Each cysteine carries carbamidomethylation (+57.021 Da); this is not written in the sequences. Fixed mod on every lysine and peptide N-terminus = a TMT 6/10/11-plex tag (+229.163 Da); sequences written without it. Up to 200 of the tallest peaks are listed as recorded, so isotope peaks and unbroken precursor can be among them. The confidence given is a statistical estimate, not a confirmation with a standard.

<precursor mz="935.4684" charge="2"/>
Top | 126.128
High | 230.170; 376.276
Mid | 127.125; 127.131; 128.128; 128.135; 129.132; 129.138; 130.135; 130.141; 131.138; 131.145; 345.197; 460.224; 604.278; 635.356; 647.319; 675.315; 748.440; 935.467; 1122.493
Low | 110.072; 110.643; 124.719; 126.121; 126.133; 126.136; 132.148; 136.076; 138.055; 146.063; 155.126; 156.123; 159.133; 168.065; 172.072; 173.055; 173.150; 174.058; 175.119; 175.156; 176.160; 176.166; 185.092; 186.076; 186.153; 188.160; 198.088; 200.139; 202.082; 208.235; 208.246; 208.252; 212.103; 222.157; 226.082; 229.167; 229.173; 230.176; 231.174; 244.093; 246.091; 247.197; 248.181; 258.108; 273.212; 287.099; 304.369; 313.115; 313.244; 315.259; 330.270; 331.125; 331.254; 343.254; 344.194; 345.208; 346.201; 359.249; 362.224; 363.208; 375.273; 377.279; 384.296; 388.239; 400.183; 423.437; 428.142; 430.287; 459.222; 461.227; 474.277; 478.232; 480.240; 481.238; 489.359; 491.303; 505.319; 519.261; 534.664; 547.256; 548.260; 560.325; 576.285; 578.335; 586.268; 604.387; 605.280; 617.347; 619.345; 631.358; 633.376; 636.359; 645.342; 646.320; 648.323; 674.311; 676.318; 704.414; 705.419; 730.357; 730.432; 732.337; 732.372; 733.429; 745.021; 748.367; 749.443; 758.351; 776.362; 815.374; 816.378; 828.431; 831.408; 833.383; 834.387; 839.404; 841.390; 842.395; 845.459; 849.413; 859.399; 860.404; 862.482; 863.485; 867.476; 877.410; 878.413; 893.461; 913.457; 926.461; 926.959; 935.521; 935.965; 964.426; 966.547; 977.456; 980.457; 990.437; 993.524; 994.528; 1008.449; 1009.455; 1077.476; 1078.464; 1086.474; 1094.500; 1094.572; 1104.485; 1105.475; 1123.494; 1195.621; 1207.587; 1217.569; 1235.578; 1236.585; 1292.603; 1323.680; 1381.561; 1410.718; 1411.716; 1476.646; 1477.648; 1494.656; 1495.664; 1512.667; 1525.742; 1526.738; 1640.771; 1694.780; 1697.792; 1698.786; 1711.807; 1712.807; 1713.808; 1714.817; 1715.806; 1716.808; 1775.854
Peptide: DDSGATTMNIGSDK 99%
Modifications: only the fixed ones | Monoisotopic mass: 1868.9192 Da | Precursor error: +1.7 ppm | Share of listed intensity explained: 83% | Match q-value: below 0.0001 | Organism: Homo sapiens
Peak assignments: tag reporter at 126.121 | tag reporter at 126.128 | tag reporter at 126.133 | tag reporter at 126.136 | tag reporter at 127.125 | tag reporter at 127.131 | tag reporter at 128.128 | tag reporter at 128.135 | tag reporter at 129.132 | tag reporter at 129.138 | tag reporter at 130.135 | tag reporter at 130.141 | tag reporter at 131.138 | tag reporter at 131.145 | tag reporter M+1 at 132.148 | tag ion at 230.170 | tag ion M+1 at 231.174 | int(MN) at 246.091 | int(DSGA) at 331.125 | b1 at 345.197 | b1 M+1 at 346.201 | y1-NH3 at 359.249 | y1 at 376.276 | y1 M+1 at 377.279 | b2 at 460.224 | b2 M+1 at 461.227 | y2-NH3 at 474.277 | y2 at 491.303 | a3 at 519.261 | b3 at 547.256 | b3 M+1 at 548.260 | y3-H2O at 560.325 | a4 at 576.285 | y3 at 578.335 | b4-H2O at 586.268 | b4 at 604.278 | b4 M+1 at 605.280 | y4-H2O at 617.347 | y4 at 635.356 | y4 M+1 at 636.359 | a5 at 647.319 | a5 M+1 at 648.323 | b5 at 675.315 | b5 M+1 at 676.318 | y5-H2O at 730.432 | a6 at 748.367 | y5 at 748.440 | y5 M+1 at 749.443 | b6-H2O at 758.351 | b6 at 776.362 | y6-NH3 at 845.459 | a7 at 849.413 | b7-H2O at 859.399 | b7-H2O M+1 at 860.404 | y6 at 862.482 | y6 M+1 at 863.485 | b7 at 877.410 | b7 M+1 at 878.413 | prec-H2O 2+ at 926.461 | prec-H2O 2+ M+1 at 926.959 | prec 2+ at 935.467 | prec 2+ M+1 at 935.965 | a8 at 980.457 | b8-H2O at 990.437 | y7 at 993.524 | y7 M+1 at 994.528 | b8 at 1008.449 | b8 M+1 at 1009.455 | a9 at 1094.500 | y8 at 1094.572 | b9-H2O at 1104.485 | b9 at 1122.493 | b9 M+1 at 1123.494 | y9 at 1195.621 | a10 at 1207.587 | b10-H2O at 1217.569 | b10 at 1235.578 | b10 M+1 at 1236.585 | b11 at 1292.603 | y11 at 1323.680 | y12 at 1410.718 | y12 M+1 at 1411.716 | b13-H2O at 1476.646 | b13-H2O M+1 at 1477.648 | b13 at 1494.656 | b13 M+1 at 1495.664 | y13 at 1525.742 | y13 M+1 at 1526.738

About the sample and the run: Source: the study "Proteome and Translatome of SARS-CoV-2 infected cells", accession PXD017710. Species: Homo sapiens. Conditions of this sample: run type: fraction series; material: cells; fraction: 2. The digesting enzyme was trypsin. Fragment spectra were generated by HCD and measured on Q Exactive HF.